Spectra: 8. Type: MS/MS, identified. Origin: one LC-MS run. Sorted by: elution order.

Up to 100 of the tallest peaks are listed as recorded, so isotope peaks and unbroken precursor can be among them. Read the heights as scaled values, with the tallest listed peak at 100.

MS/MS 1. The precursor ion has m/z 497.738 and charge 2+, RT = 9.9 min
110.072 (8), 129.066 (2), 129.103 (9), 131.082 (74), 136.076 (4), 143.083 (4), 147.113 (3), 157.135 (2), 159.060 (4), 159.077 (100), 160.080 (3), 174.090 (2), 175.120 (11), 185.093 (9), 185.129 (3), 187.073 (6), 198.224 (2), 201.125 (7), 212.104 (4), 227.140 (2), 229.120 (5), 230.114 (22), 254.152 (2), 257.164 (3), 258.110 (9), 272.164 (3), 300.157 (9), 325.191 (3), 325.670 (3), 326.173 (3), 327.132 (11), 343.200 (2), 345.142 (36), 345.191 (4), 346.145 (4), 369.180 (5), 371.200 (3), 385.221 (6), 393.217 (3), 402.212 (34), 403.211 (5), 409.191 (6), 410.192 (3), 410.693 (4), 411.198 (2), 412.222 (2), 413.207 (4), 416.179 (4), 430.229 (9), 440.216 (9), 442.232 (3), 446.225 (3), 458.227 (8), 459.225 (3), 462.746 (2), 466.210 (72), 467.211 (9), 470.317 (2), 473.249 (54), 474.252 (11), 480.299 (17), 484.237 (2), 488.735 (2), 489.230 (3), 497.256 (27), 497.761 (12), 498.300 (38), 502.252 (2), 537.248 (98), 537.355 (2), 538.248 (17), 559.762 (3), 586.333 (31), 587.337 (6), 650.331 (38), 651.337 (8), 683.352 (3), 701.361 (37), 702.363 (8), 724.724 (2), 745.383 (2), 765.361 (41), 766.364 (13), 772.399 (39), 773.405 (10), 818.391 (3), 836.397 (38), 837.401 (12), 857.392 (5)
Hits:
#1 SAADLAGSM(ox)R	confident
Explained peaks: 129.066 internal AG, 131.082 a2, 143.083 internal AA, 157.135 internal LA-28, 159.077 b2, 160.080 b2+i, 175.120 y1, 185.129 internal LA, 187.073 internal AD, 201.125 internal DL-28, 212.104 b3-18, 229.120 internal DL, 230.114 b3, 258.110 internal AAD, 300.157 internal ADL, 325.670 y6(2+), 326.173 y6(2+)+i, 327.132 b4-18, 345.142 b4, 345.191 y3-64, 346.145 b4+i, 402.212 y4-64, 403.211 y4-64+i, 409.191 y3, 410.192 y3+i, 430.229 a5, 440.216 b5-18, 458.227 b5, 466.210 y4, 467.211 y4+i, 473.249 y5-64, 474.252 y5-64+i, 488.735 p-18(2+), 537.248 y5, 538.248 y5+i, 586.333 y6-64, 587.337 y6-64+i, 650.331 y6, 651.337 y6+i, 701.361 y7-64, 702.363 y7-64+i, 765.361 y7, 766.364 y7+i, 772.399 y8-64, 773.405 y8-64+i, 818.391 y8-18, 836.397 y8, 837.401 y8+i

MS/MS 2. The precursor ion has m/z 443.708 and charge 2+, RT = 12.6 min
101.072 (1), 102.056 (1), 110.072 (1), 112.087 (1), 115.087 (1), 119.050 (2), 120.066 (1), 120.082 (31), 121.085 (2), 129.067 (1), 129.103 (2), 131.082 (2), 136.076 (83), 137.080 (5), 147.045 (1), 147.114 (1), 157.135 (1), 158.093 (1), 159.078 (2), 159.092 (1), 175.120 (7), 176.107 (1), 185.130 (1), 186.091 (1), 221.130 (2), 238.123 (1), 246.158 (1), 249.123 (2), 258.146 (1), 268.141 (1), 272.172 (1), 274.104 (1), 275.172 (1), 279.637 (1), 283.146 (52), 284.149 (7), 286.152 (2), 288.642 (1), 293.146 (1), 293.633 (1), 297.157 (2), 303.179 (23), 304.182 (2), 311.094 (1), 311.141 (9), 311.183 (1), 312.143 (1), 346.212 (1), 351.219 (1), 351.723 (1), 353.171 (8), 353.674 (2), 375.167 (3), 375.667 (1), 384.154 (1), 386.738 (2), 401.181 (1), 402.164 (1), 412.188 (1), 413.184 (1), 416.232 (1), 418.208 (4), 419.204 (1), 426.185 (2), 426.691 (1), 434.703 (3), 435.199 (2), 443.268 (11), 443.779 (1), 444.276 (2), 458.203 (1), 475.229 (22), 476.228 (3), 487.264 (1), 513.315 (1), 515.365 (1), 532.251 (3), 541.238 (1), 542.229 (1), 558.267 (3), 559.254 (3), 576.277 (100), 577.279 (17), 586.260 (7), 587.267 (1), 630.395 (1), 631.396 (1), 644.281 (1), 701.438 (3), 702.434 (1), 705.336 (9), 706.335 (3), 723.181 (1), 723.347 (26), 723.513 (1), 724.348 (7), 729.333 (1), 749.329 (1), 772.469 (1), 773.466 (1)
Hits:
#1 YFTGDGAR	confident
Explained peaks: 101.072 internal GA-28, 112.087 imm(R-17), 120.082 imm(F), 121.085 imm(F)+i, 129.067 internal GA, 131.082 internal TG-28, 136.076 imm(Y), 137.080 imm(Y)+i, 158.093 y1-17, 159.078 internal TG, 175.120 y1, 221.130 internal FT-28, 246.158 y2, 249.123 internal FT, 274.104 internal TGD, 279.637 y6-18(2+), 283.146 a2, 284.149 a2+i, 286.152 y3-17, 288.642 y6(2+), 303.179 y3, 304.182 y3+i, 311.141 b2, 312.143 b2+i, 353.171 y7-18(2+), 353.674 y7-18(2+)+i, 401.181 y4-17, 412.188 b3, 418.208 y4, 434.703 p-18(2+), 458.203 y5-17, 475.229 y5, 476.228 y5+i, 558.267 y6-18, 559.254 y6-17, 576.277 y6, 577.279 y6+i, 705.336 y7-18, 706.335 y7-18+i, 723.347 y7, 724.348 y7+i

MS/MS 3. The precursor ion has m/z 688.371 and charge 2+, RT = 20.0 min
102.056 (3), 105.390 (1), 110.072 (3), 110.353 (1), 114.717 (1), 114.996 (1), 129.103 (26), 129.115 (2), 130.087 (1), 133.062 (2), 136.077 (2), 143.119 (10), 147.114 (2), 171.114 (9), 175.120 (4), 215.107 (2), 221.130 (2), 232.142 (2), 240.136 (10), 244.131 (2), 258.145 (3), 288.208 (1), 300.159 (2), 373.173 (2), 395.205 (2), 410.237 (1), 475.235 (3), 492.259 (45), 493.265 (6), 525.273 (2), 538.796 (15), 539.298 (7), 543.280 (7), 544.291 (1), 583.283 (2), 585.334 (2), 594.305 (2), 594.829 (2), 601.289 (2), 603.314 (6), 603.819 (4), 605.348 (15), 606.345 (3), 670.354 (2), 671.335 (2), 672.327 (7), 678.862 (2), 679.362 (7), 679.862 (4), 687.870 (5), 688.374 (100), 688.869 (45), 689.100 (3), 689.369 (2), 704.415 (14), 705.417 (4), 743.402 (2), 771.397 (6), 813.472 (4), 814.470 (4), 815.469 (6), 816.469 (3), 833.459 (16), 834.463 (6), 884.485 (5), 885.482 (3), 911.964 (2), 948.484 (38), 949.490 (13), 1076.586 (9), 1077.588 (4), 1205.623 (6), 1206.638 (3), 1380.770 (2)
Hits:
#1 GLEKDEVIPYGR	confident
Explained peaks: 102.056 imm(E), 129.115 imm(R), 136.077 imm(Y), 143.119 a2, 171.114 b2, 175.120 y1, 232.142 y2, 240.136 internal EK-18, 244.131 internal KD, 258.145 internal EK, 300.159 b3, 373.173 internal EKD, 395.205 y3, 410.237 b4-18, 475.235 y4-17, 492.259 y4, 493.265 y4+i, 525.273 b5-18, 538.796 y9(2+), 539.298 y9(2+)+i, 543.280 b5, 594.305 y10-18(2+), 603.314 y10(2+), 603.819 y10(2+)+i, 605.348 y5, 672.327 b6, 679.362 p-18(2+), 679.862 p-18(2+)+i, 688.374 p(2+), 704.415 y6, 705.417 y6+i, 743.402 a7, 771.397 b7, 833.459 y7, 834.463 y7+i, 884.485 b8, 885.482 b8+i, 948.484 y8, 949.490 y8+i, 1076.586 y9, 1077.588 y9+i, 1205.623 y10

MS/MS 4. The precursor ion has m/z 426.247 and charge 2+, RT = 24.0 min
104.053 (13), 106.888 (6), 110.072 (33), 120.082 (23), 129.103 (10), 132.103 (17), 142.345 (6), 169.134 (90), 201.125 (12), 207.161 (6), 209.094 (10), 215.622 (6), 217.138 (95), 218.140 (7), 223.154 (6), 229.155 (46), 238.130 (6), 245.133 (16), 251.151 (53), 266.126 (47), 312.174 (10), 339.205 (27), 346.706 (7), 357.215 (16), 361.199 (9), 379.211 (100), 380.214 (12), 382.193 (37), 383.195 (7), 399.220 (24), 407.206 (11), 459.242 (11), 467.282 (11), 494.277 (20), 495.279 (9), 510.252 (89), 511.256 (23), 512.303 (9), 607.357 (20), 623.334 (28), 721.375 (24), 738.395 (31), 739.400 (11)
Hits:
#1 IMLHQPL	confident
Explained peaks: 104.053 imm(M), 110.072 imm(H), 132.103 y1, 217.138 a2, 218.140 a2+i, 229.155 y2, 245.133 b2, 312.174 b5(2+), 339.205 y3-18, 357.215 y3, 379.211 internal LHQ, 380.214 internal LHQ+i, 382.193 internal MLH, 383.195 internal MLH+i, 494.277 y4, 495.279 y4+i, 510.252 internal MLHQ, 511.256 internal MLHQ+i, 607.357 y5, 623.334 b5, 721.375 y6-17, 738.395 y6, 739.400 y6+i

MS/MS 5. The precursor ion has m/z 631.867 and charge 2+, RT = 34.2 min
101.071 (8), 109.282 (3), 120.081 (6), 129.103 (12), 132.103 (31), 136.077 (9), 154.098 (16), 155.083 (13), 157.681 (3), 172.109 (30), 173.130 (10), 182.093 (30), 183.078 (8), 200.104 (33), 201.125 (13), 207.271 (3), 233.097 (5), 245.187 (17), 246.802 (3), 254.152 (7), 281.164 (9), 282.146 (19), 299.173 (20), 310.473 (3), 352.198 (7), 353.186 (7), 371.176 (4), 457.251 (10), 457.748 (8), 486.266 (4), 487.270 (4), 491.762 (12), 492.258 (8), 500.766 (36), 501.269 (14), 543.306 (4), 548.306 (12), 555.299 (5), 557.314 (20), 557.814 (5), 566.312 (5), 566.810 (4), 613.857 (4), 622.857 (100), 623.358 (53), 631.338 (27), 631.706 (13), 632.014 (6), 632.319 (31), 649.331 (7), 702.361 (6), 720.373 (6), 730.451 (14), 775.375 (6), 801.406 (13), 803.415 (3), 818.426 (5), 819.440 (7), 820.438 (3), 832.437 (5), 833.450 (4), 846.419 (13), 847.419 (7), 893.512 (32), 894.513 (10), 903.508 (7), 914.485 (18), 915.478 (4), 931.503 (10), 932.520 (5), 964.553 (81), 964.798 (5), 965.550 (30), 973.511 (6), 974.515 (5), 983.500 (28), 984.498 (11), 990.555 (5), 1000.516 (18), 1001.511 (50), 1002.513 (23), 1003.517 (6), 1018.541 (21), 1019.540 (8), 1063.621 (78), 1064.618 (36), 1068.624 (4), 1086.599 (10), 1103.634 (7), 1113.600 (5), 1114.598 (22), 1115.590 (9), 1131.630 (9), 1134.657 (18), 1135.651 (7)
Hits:
#1 QAVAYRELSLL	fairly confident
Explained peaks: 101.071 a1, 132.103 y1, 136.077 imm(Y), 172.109 a2, 173.130 internal LS-28, 182.093 b2-18, 183.078 b2-17, 200.104 b2, 201.125 internal LS, 245.187 y2, 281.164 b3-18, 282.146 b3-17, 299.173 b3, 352.198 b4-18, 353.186 b4-17, 457.251 b8-18(2+), 457.748 b8-18(2+)+i, 486.266 internal RELS, 500.766 b9-18(2+), 501.269 b9-18(2+)+i, 557.314 b10-18(2+), 557.814 b10-18(2+)+i, 566.312 b10(2+), 566.810 b10(2+)+i, 622.857 p-18(2+), 623.358 p-18(2+)+i, 730.451 y6, 818.426 b7, 893.512 y7, 894.513 y7+i, 903.508 a8, 914.485 b8-17, 931.503 b8, 964.553 y8, 965.550 y8+i, 1000.516 b9-18, 1001.511 b9-17, 1002.513 b9-17+i, 1003.517 b9-17+2i, 1018.541 b9, 1019.540 b9+i, 1063.621 y9, 1064.618 y9+i, 1103.634 a10, 1113.600 b10-18, 1114.598 b10-17, 1131.630 b10, 1134.657 y10, 1135.651 y10+i

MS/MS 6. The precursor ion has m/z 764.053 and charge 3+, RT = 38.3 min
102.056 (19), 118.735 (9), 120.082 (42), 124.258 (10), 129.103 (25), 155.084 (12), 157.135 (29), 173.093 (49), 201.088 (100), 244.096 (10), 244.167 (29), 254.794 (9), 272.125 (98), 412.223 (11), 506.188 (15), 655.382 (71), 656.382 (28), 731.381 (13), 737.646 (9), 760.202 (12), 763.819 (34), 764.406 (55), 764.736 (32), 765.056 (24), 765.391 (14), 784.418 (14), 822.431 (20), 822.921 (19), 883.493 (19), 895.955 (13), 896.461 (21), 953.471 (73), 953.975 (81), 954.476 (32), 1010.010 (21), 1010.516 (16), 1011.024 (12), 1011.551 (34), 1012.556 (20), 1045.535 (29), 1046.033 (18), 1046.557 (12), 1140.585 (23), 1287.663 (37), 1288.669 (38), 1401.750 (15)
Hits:
#1 AEAIN(deam)FDQIFEGAVEPGKEPK	fairly confident
#2 AEAINFDQ(deam)IFEGAVEPGKEPK	doubtful
Explained peaks, taking the likeliest candidate: 102.056 imm(E), 120.082 imm(F), 129.103 y1-18, 155.084 internal PG, 173.093 a2, 201.088 b2, 244.096 internal DQ, 244.167 y2, 272.125 b3, 412.223 internal EPGK, 506.188 internal N(deam)FDQ, 655.382 y6, 656.382 y6+i, 784.418 y7, 883.493 y8, 895.955 y16(2+), 896.461 y16(2+)+i, 953.471 y17(2+), 953.975 y17(2+)+i, 954.476 y17(2+)+2i, 1010.010 y18(2+), 1010.516 y18(2+)+i, 1011.024 y18(2+)+2i, 1011.551 y10, 1012.556 y10+i, 1045.535 y19(2+), 1046.033 y19(2+)+i, 1140.585 y11, 1287.663 y12, 1288.669 y12+i

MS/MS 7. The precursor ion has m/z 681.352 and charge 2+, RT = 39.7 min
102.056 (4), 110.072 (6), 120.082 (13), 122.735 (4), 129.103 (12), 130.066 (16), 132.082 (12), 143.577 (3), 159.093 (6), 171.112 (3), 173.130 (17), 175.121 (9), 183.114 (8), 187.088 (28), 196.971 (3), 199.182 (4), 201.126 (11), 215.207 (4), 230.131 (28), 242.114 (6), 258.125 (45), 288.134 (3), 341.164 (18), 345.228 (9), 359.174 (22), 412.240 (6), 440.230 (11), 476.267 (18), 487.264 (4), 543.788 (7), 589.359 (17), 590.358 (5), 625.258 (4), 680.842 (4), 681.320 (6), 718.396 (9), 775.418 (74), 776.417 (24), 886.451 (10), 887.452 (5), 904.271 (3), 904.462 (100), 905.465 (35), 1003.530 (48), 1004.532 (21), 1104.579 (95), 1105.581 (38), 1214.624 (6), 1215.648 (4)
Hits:
#1 AWTVEGEIMGLR	confident
Explained peaks: 102.056 imm(E), 159.093 imm(W), 173.130 internal TV-28, 175.121 y1, 183.114 internal TV-18, 201.126 internal TV, 230.131 a2, 258.125 b2, 288.134 internal WT, 341.164 b3-18, 345.228 y3, 359.174 b3, 440.230 b4-18, 476.267 y4, 543.788 y10-18(2+), 589.359 y5, 590.358 y5+i, 718.396 y6, 775.418 y7, 776.417 y7+i, 886.451 y8-18, 887.452 y8-18+i, 904.462 y8, 905.465 y8+i, 1003.530 y9, 1004.532 y9+i, 1104.579 y10, 1105.581 y10+i

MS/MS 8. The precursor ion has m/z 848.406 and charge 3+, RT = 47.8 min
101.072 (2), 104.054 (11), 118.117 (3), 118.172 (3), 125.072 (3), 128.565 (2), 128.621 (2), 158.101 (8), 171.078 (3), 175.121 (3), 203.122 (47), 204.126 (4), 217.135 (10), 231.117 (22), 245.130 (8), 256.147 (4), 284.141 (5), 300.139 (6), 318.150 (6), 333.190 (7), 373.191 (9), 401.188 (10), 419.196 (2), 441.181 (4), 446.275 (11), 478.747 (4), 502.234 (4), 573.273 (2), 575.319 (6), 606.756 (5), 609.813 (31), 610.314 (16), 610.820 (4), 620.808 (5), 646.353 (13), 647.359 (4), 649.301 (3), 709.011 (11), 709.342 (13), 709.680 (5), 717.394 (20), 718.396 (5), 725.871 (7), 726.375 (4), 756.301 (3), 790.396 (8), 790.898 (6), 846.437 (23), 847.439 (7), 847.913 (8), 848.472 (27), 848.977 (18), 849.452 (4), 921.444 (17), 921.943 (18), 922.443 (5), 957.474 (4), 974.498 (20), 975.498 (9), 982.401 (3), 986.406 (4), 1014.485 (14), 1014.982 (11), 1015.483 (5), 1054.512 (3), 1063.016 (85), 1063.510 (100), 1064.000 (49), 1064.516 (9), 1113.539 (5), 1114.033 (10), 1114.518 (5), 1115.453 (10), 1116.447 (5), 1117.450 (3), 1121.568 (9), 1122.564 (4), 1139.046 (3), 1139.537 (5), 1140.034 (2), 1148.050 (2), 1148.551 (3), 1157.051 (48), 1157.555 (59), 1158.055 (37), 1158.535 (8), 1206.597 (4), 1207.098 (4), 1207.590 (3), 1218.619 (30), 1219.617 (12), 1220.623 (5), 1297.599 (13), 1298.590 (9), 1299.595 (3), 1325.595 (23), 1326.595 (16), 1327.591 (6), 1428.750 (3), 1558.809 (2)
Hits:
#1 MVSTPWFDEPIPFQEAAEIGTR with a sodium ion in place of a proton (+21.982 Da); the site is not settled	fairly confident
Explained peaks: 101.072 imm(Q), 104.054 imm(M), 175.121 y1, 203.122 a2, 204.126 a2+i, 217.135 internal PF-28, 231.117 b2, 245.130 internal PF, 256.147 internal PW-28, 284.141 internal PW, 300.139 b3-18, 318.150 b3, 333.190 y3, 373.191 internal PFQ, 401.188 b4-18, 419.196 b4, 446.275 y4, 478.747 y9-18(2+), 502.234 internal PFQE, 573.273 internal PFQEA, 575.319 y5, 609.813 y11(2+), 610.314 y11(2+)+i, 610.820 y11(2+)+2i, 646.353 y6, 647.359 y6+i, 717.394 y7, 718.396 y7+i, 846.437 y8, 847.439 y8+i, 921.444 y16(2+), 921.943 y16(2+)+i, 922.443 y16(2+)+2i, 957.474 y9-17, 974.498 y9, 975.498 y9+i, 986.406 b8, 1014.485 y17(2+), 1014.982 y17(2+)+i, 1015.483 y17(2+)+2i, 1063.016 y18(2+), 1063.510 y18(2+)+i, 1113.539 y19(2+), 1114.033 y19(2+)+i, 1115.453 b9, 1121.568 y10, 1122.564 y10+i, 1148.050 y20-18(2+), 1148.551 y20-18(2+)+i, 1157.051 y20(2+), 1157.555 y20(2+)+i, 1158.055 y20(2+)+2i, 1206.597 y21(2+), 1207.098 y21(2+)+i, 1207.590 y21(2+)+2i, 1218.619 y11, 1219.617 y11+i, 1220.623 y11+2i, 1297.599 a11, 1325.595 b11, 1326.595 b11+i, 1327.591 b11+2i, 1428.750 y13

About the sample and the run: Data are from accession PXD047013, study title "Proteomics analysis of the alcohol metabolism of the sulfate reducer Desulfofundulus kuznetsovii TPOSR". Sample source (organism): Desulfofundulus sp. TPOSR. Digest: trypsin. Instrument: Orbitrap Exploris 480 (fragmentation by HCD).